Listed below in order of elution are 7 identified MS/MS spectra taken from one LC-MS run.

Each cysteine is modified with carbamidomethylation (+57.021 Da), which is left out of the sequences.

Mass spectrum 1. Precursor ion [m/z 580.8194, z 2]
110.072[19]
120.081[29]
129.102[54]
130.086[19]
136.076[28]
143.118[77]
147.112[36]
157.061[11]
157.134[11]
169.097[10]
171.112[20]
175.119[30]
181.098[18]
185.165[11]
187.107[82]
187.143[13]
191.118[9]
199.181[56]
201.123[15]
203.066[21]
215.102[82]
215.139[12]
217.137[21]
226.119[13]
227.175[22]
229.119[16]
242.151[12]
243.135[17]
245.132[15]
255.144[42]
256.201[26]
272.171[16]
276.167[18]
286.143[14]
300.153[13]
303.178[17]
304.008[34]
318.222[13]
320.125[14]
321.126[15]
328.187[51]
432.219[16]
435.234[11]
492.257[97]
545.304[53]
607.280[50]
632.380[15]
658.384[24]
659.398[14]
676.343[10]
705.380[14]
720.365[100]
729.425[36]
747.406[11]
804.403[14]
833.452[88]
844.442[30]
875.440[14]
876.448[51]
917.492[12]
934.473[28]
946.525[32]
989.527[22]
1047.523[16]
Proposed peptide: DVIIIDGYPR
Probability correct: 99%
Chemical formula: C53H85N13O16
Matched intensity: 39%
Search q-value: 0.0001
Species: Helicobacter cinaedi
Order not fixed by the main ion series: D1-V2
Identified fragments:
110.072[19] = unknown
120.081[29] = unknown
129.102[54] = unknown
130.086[19] = unknown
136.076[28] = immonium Y
143.118[77] = unknown
147.112[36] = unknown
157.061[11] = unknown
157.134[11] = unknown
169.097[10] = unknown
171.112[20] = unknown
175.119[30] = y1
181.098[18] = unknown
185.165[11] = unknown
187.107[82] = a2
187.143[13] = unknown
191.118[9] = unknown
199.181[56] = unknown
201.123[15] = unknown
203.066[21] = unknown
215.102[82] = b2
215.139[12] = unknown
217.137[21] = unknown
226.119[13] = unknown
227.175[22] = unknown
229.119[16] = unknown
242.151[12] = unknown
243.135[17] = unknown
245.132[15] = unknown
255.144[42] = y2-NH3
256.201[26] = unknown
272.171[16] = y2
276.167[18] = unknown
286.143[14] = unknown
300.153[13] = unknown
303.178[17] = unknown
304.008[34] = unknown
318.222[13] = unknown
320.125[14] = unknown
321.126[15] = unknown
328.187[51] = b3
432.219[16] = unknown
435.234[11] = y3
492.257[97] = y4
545.304[53] = unknown
607.280[50] = y5
632.380[15] = unknown
658.384[24] = unknown
659.398[14] = unknown
676.343[10] = unknown
705.380[14] = unknown
720.365[100] = y6
729.425[36] = unknown
747.406[11] = unknown
804.403[14] = unknown
833.452[88] = y7
844.442[30] = unknown
875.440[14] = unknown
876.448[51] = unknown
917.492[12] = unknown
934.473[28] = unknown
946.525[32] = y8
989.527[22] = unknown
1047.523[16] = unknown
Probable co-eluting peptide: SDLDAILEAGR/2 at m/z 580.30, with b2 = 203.066, y3 = 303.178, y4 = 432.219, y5 = 545.304, y6 = 658.384, y7 = 729.425

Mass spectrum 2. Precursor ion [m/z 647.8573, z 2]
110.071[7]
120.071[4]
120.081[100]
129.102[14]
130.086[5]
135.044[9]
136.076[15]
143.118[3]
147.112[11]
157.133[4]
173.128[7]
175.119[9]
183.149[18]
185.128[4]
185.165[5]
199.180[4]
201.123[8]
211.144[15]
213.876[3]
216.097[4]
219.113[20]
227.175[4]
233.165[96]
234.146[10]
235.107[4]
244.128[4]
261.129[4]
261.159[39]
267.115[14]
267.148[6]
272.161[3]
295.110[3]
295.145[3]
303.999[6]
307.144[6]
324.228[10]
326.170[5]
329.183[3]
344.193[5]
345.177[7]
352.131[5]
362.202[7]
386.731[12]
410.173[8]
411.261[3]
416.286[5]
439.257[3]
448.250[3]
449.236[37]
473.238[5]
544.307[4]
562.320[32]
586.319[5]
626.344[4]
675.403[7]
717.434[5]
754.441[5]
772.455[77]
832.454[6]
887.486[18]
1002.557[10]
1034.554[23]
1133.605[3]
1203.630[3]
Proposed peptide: LFFDPILSQSK
Probability correct: 99%
Chemical formula: C62H95N13O17
Matched intensity: 78%
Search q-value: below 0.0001
Species: Helicobacter cinaedi
Order not fixed by the main ion series: L1-F2
Identified fragments:
110.071[7] = unknown
120.071[4] = unknown
120.081[100] = immonium F
129.102[14] = y1-H2O
130.086[5] = y1-NH3
135.044[9] = unknown
136.076[15] = unknown
143.118[3] = unknown
147.112[11] = y1
157.133[4] = unknown
173.128[7] = internal-LS-CO
175.119[9] = unknown
183.149[18] = internal-PI-CO
185.128[4] = unknown
185.165[5] = unknown
199.180[4] = internal-IL-CO
201.123[8] = internal-LS
211.144[15] = internal-PI
213.876[3] = unknown
216.097[4] = internal-SQ
219.113[20] = unknown
227.175[4] = internal-IL
233.165[96] = a2
234.146[10] = y2
235.107[4] = unknown
244.128[4] = unknown
261.129[4] = unknown
261.159[39] = b2
267.115[14] = unknown
267.148[6] = internal-FF-CO
272.161[3] = unknown
295.110[3] = unknown
295.145[3] = internal-FF
303.999[6] = unknown
307.144[6] = unknown
324.228[10] = internal-PIL
326.170[5] = internal-DPI
329.183[3] = internal-LSQ
344.193[5] = y3-H2O
345.177[7] = y3-NH3
352.131[5] = unknown
362.202[7] = y3
386.731[12] = y7++
410.173[8] = internal-FFD
411.261[3] = internal-PILS
416.286[5] = unknown
439.257[3] = internal-DPIL
448.250[3] = unknown
449.236[37] = y4
473.238[5] = internal-FDPI
544.307[4] = y5-H2O
562.320[32] = y5
586.319[5] = unknown
626.344[4] = unknown
675.403[7] = y6
717.434[5] = unknown
754.441[5] = y7-H2O
772.455[77] = y7
832.454[6] = unknown
887.486[18] = y8
1002.557[10] = unknown
1034.554[23] = y9
1133.605[3] = unknown
1203.630[3] = unknown

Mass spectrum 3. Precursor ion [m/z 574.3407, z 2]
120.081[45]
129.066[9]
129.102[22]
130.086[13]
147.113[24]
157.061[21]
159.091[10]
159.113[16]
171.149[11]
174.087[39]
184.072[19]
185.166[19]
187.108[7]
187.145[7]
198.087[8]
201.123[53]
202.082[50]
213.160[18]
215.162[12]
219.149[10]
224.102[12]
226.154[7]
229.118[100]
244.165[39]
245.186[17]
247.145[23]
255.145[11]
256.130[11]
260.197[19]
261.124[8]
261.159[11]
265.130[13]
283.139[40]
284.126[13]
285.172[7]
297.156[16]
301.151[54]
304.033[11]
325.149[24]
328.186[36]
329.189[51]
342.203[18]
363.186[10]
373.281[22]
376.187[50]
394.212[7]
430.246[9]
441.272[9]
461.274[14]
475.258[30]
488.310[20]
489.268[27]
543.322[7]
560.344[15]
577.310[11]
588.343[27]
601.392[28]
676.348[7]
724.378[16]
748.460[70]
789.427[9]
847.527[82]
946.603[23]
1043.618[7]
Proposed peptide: NSVVFLDLIK
Probability correct: 99%
Chemical formula: C54H90N12O15
Matched intensity: 49%
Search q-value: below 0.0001
Species: Helicobacter cinaedi
Order not fixed by the main ion series: N1-S2
Identified fragments:
120.081[45] = immonium F
129.066[9] = unknown
129.102[22] = y1-H2O
130.086[13] = y1-NH3
147.113[24] = y1
157.061[21] = unknown
159.091[10] = unknown
159.113[16] = unknown
171.149[11] = unknown
174.087[39] = a2
184.072[19] = b2-H2O
185.166[19] = unknown
187.108[7] = unknown
187.145[7] = unknown
198.087[8] = unknown
201.123[53] = unknown
202.082[50] = b2
213.160[18] = unknown
215.162[12] = unknown
219.149[10] = unknown
224.102[12] = unknown
226.154[7] = unknown
229.118[100] = unknown
244.165[39] = unknown
245.186[17] = unknown
247.145[23] = unknown
255.145[11] = unknown
256.130[11] = unknown
260.197[19] = y2
261.124[8] = unknown
261.159[11] = unknown
265.130[13] = unknown
283.139[40] = b3-H2O
284.126[13] = b3-NH3
285.172[7] = unknown
297.156[16] = unknown
301.151[54] = b3
304.033[11] = unknown
325.149[24] = unknown
328.186[36] = unknown
329.189[51] = unknown
342.203[18] = internal-LDL
363.186[10] = unknown
373.281[22] = y3
376.187[50] = internal-FLD
394.212[7] = unknown
430.246[9] = unknown
441.272[9] = unknown
461.274[14] = unknown
475.258[30] = internal-VFLD
488.310[20] = y4
489.268[27] = internal-FLDL
543.322[7] = unknown
560.344[15] = unknown
577.310[11] = unknown
588.343[27] = unknown
601.392[28] = y5
676.348[7] = unknown
724.378[16] = unknown
748.460[70] = y6
789.427[9] = unknown
847.527[82] = y7
946.603[23] = y8
1043.618[7] = unknown

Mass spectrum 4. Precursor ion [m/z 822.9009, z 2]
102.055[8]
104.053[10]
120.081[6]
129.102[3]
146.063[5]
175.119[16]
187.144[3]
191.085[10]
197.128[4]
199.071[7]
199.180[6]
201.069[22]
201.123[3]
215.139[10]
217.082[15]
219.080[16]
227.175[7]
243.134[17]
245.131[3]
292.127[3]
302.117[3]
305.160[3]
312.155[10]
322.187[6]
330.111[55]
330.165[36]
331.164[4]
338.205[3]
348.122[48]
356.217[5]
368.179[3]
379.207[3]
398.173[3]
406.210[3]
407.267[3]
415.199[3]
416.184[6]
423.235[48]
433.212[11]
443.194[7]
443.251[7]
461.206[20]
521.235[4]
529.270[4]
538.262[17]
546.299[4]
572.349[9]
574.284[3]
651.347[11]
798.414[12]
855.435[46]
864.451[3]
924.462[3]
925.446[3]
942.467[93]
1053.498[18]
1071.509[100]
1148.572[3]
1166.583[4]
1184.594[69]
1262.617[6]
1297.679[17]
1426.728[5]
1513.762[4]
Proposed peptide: MSELLESGFIDTFR
Probability correct: 99%
Chemical formula: C73H113N17O24S
Matched intensity: 91%
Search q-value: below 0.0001
Species: Helicobacter cinaedi
Order not fixed by the main ion series: none
Identified fragments:
102.055[8] = immonium E
104.053[10] = immonium M
120.081[6] = immonium F
129.102[3] = unknown
146.063[5] = unknown
175.119[16] = y1
187.144[3] = unknown
191.085[10] = a2
197.128[4] = unknown
199.071[7] = internal-SE-H2O
199.180[6] = internal-LL-CO
201.069[22] = b2-H2O
201.123[3] = unknown
215.139[10] = internal-EL-CO
217.082[15] = internal-SE
219.080[16] = b2
227.175[7] = internal-LL
243.134[17] = internal-EL
245.131[3] = unknown
292.127[3] = internal-SGF
302.117[3] = unknown
305.160[3] = y2-NH3
312.155[10] = internal-SEL-H2O
322.187[6] = y2
330.111[55] = b3-H2O
330.165[36] = internal-SEL
331.164[4] = unknown
338.205[3] = internal-ELL-H2O
348.122[48] = b3
356.217[5] = internal-ELL
368.179[3] = unknown
379.207[3] = unknown
398.173[3] = unknown
406.210[3] = y3-NH3
407.267[3] = unknown
415.199[3] = unknown
416.184[6] = unknown
423.235[48] = y3
433.212[11] = a4
443.194[7] = b4-H2O
443.251[7] = internal-SELL
461.206[20] = b4
521.235[4] = y4-NH3
529.270[4] = unknown
538.262[17] = y4
546.299[4] = unknown
572.349[9] = unknown
574.284[3] = unknown
651.347[11] = y5
798.414[12] = y6
855.435[46] = y7
864.451[3] = unknown
924.462[3] = y8-H2O
925.446[3] = y8-NH3
942.467[93] = y8
1053.498[18] = y9-H2O
1071.509[100] = y9
1148.572[3] = unknown
1166.583[4] = y10-H2O
1184.594[69] = y10
1262.617[6] = unknown
1297.679[17] = y11
1426.728[5] = y12
1513.762[4] = y13

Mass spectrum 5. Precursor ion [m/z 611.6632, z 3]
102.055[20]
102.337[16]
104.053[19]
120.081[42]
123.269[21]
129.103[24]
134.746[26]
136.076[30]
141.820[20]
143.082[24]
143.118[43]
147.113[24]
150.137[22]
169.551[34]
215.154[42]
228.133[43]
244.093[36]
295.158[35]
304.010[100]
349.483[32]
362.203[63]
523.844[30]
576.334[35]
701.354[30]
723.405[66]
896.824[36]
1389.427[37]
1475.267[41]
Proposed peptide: AVNENEIINLFTLSQK
Probability correct: 90%
Chemical formula: C81H133N21O27
Matched intensity: 32%
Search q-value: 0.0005
Species: Helicobacter cinaedi
Order not fixed by the main ion series: A1-L10, T12-L13, S14-Q15
Identified fragments:
102.055[20] = immonium E
102.337[16] = unknown
104.053[19] = unknown
120.081[42] = immonium F
123.269[21] = unknown
129.103[24] = y1-H2O
134.746[26] = unknown
136.076[30] = unknown
141.820[20] = unknown
143.082[24] = unknown
143.118[43] = a2
147.113[24] = y1
150.137[22] = unknown
169.551[34] = unknown
215.154[42] = unknown
228.133[43] = unknown
244.093[36] = unknown
295.158[35] = unknown
304.010[100] = unknown
349.483[32] = unknown
362.203[63] = y3
523.844[30] = unknown
576.334[35] = y5
701.354[30] = unknown
723.405[66] = y6
896.824[36] = unknown
1389.427[37] = unknown
1475.267[41] = unknown

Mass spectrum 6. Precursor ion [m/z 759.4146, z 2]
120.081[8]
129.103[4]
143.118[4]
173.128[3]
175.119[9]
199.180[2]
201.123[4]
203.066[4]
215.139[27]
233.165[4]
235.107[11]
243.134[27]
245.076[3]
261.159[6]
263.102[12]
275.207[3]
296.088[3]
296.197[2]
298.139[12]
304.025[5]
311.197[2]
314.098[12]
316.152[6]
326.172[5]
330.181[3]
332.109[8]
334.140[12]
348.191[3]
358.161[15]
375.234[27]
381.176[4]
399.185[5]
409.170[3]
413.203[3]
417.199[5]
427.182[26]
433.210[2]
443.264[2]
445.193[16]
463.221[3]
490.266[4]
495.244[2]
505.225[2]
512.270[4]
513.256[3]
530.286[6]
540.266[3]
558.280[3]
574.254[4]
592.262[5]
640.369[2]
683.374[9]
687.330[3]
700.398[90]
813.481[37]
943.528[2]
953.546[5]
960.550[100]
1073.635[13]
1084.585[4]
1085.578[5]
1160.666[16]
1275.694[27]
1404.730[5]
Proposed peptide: IEDSIFLPLDSLR
Probability correct: 99%
Chemical formula: C69H112N16O22
Matched intensity: 83%
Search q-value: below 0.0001
Order not fixed by the main ion series: P8-L9, S11-L12
Identified fragments:
120.081[8] = immonium F
129.103[4] = unknown
143.118[4] = unknown
173.128[3] = internal-SI-CO
175.119[9] = y1
199.180[2] = unknown
201.123[4] = internal-SI
203.066[4] = internal-DS
215.139[27] = a2
233.165[4] = internal-IF-CO
235.107[11] = unknown
243.134[27] = b2
245.076[3] = internal-ED
261.159[6] = internal-IF
263.102[12] = unknown
275.207[3] = unknown
296.088[3] = unknown
296.197[2] = unknown
298.139[12] = internal-DSI-H2O
304.025[5] = unknown
311.197[2] = unknown
314.098[12] = internal-EDS-H2O
316.152[6] = internal-DSI
326.172[5] = internal-PLD
330.181[3] = internal-SIF-H2O
332.109[8] = internal-EDS
334.140[12] = unknown
348.191[3] = internal-SIF
358.161[15] = b3
375.234[27] = y3
381.176[4] = unknown
399.185[5] = unknown
409.170[3] = unknown
413.203[3] = internal-PLDS
417.199[5] = a4
427.182[26] = b4-H2O
433.210[2] = unknown
443.264[2] = unknown
445.193[16] = b4
463.221[3] = internal-DSIF
490.266[4] = y4
495.244[2] = unknown
505.225[2] = unknown
512.270[4] = unknown
513.256[3] = unknown
530.286[6] = a5
540.266[3] = b5-H2O
558.280[3] = b5
574.254[4] = unknown
592.262[5] = unknown
640.369[2] = unknown
683.374[9] = y6-NH3
687.330[3] = b6-H2O
700.398[90] = y6
813.481[37] = y7
943.528[2] = y8-NH3
953.546[5] = unknown
960.550[100] = y8
1073.635[13] = y9
1084.585[4] = unknown
1085.578[5] = unknown
1160.666[16] = y10
1275.694[27] = y11
1404.730[5] = y12

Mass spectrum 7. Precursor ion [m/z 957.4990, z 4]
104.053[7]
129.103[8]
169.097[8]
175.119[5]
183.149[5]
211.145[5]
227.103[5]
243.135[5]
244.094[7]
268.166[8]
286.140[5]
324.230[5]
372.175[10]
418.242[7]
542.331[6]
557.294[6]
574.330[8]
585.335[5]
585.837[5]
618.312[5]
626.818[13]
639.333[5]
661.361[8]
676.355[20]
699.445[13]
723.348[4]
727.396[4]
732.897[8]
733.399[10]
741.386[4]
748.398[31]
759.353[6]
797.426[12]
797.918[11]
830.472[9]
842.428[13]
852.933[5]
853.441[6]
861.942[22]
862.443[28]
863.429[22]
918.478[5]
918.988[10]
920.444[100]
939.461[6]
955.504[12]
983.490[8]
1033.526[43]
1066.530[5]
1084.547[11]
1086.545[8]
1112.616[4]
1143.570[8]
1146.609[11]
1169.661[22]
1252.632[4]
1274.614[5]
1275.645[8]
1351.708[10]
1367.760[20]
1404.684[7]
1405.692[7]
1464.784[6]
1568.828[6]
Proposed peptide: GDLLKAEDIMGMNESPLIFALSNPTPEIMPEVVKK
Probability correct: 90%
Chemical formula: C170H280N40O53S3
Matched intensity: 27%
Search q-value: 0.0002
Order not fixed by the main ion series: G1-L3, L4-E7, N13-E14, S15-L21, S22-N23, P24-T25, P26-I28, P30-K35
Identified fragments:
104.053[7] = immonium M
129.103[8] = y1-H2O
169.097[8] = unknown
175.119[5] = unknown
183.149[5] = unknown
211.145[5] = unknown
227.103[5] = unknown
243.135[5] = unknown
244.094[7] = unknown
268.166[8] = unknown
286.140[5] = b3
324.230[5] = internal-PLI
372.175[10] = unknown
418.242[7] = unknown
542.331[6] = internal-PLIFA
557.294[6] = unknown
574.330[8] = unknown
585.335[5] = y10++
585.837[5] = y10++ M+1
618.312[5] = unknown
626.818[13] = unknown
639.333[5] = unknown
661.361[8] = unknown
676.355[20] = unknown
699.445[13] = y6
723.348[4] = unknown
727.396[4] = b7
732.897[8] = y13-NH3++
733.399[10] = y13-NH3++ M+1
741.386[4] = unknown
748.398[31] = unknown
759.353[6] = b14++
797.426[12] = unknown
797.918[11] = unknown
830.472[9] = y7
842.428[13] = b8
852.933[5] = unknown
853.441[6] = unknown
861.942[22] = unknown
862.443[28] = unknown
863.429[22] = unknown
918.478[5] = unknown
918.988[10] = unknown
920.444[100] = unknown
939.461[6] = unknown
955.504[12] = b9
983.490[8] = unknown
1033.526[43] = unknown
1066.530[5] = unknown
1084.547[11] = unknown
1086.545[8] = b10
1112.616[4] = unknown
1143.570[8] = b11
1146.609[11] = unknown
1169.661[22] = y10
1252.632[4] = unknown
1274.614[5] = b12
1275.645[8] = unknown
1351.708[10] = unknown
1367.760[20] = y12
1404.684[7] = unknown
1405.692[7] = unknown
1464.784[6] = y13-NH3
1568.828[6] = y14

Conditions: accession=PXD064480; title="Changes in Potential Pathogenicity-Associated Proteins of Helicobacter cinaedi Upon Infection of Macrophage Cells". The sample is from Helicobacter cinaedi CCUG 18818 = ATCC BAA-847. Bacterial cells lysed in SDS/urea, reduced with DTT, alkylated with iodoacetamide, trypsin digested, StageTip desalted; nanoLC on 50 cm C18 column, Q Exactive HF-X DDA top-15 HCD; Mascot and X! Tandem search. Experimental condition: strain: ATCC BAA-847. Digested with trypsin.